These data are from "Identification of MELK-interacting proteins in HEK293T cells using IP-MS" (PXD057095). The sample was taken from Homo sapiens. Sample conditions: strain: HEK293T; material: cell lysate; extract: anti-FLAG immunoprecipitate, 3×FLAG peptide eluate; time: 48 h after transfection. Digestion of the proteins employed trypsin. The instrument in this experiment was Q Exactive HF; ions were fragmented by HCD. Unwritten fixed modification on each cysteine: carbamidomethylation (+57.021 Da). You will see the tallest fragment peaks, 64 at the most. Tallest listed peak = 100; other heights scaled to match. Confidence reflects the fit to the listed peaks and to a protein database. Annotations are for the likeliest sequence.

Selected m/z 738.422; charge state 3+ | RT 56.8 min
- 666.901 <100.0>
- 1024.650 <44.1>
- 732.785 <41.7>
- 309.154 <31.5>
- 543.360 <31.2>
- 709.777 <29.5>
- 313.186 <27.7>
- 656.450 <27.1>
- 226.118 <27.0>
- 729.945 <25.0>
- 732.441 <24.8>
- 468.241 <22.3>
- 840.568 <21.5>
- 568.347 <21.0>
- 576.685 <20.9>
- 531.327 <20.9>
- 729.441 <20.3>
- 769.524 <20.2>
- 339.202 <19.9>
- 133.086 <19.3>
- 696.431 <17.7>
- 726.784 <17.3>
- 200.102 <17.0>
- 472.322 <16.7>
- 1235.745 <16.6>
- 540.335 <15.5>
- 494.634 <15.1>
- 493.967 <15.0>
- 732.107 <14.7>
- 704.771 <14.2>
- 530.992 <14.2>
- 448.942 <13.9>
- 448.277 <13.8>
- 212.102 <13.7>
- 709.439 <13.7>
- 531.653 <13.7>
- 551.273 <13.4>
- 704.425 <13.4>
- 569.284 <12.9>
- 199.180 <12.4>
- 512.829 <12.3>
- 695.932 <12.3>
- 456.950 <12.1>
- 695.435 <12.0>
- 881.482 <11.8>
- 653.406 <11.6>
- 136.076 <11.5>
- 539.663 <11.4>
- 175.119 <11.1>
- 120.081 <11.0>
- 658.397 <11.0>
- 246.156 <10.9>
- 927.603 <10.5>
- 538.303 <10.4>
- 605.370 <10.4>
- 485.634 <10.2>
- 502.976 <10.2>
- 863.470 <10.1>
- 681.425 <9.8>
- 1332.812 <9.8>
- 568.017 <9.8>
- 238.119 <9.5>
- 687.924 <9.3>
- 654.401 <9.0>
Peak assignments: 175.119 y1, 246.156 y2, 472.322 y4, 543.360 y5, 656.450 y6, 769.524 y7, 840.568 y8, 927.603 y9, 1024.650 y10, 512.829 y10(2+), 1235.745 y12, 1332.812 y13, 666.901 y13(2+), 200.102 b2, 313.186 b3, 538.303 b5, 881.482 b8, 658.397 y13-NH3(2+), 863.470 b8-H2O, 309.154 internal-PPN, 339.202 internal-LPQ, 468.241 internal-PQLE
First choice: QALPQLETPPNPSALLALLAR - strong, 90%
Mods: none
Calculated mass: 2212.2580 Da
Explained intensity: 43%
Bond coverage: 14 of 20
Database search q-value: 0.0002
Protein: Calmodulin-regulated spectrin-associated protein 3 (CAMSAP3, Q9P1Y5)
Position in protein: 90-110
Species: Homo sapiens
Order not shown by the fragments: Q1-A2, P4-Q5, L6-T8, P10-N11